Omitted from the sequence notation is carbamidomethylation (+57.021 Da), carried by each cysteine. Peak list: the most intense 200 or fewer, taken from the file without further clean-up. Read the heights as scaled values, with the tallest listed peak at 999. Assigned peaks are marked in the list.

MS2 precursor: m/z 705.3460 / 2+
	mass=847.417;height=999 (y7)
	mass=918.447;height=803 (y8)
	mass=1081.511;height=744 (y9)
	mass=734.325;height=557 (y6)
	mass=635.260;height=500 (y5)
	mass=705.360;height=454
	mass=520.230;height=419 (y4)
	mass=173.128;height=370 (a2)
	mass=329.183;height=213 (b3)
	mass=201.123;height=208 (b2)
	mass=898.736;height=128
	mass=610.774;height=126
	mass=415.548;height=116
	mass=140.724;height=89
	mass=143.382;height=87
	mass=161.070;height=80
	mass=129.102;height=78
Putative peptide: SLQYALVDNACR
Probability correct: 99%
Modified residues: only the fixed ones | Elemental formula: C59H96N18O20S | Monoisotopic mass: 1408.6769 Da | Mass error: +0.4 ppm | Matched intensity: 81% | Cleavages seen: 7 of 11 | Observed mass: 1408.677 Da

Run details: Species listed for the study: Spodoptera frugiperda and Trichoplusia ni. Sample conditions: strain: High Five; material: cells; extract: tryptic peptides, high pH reversed-phase prefractionated; method: MaxQuant Andromeda peak list, HCD FTMS. Peptides were generated by digestion with trypsin. Peaks come from MaxQuant's processed lists, in which most multiply charged fragments are given as 1+.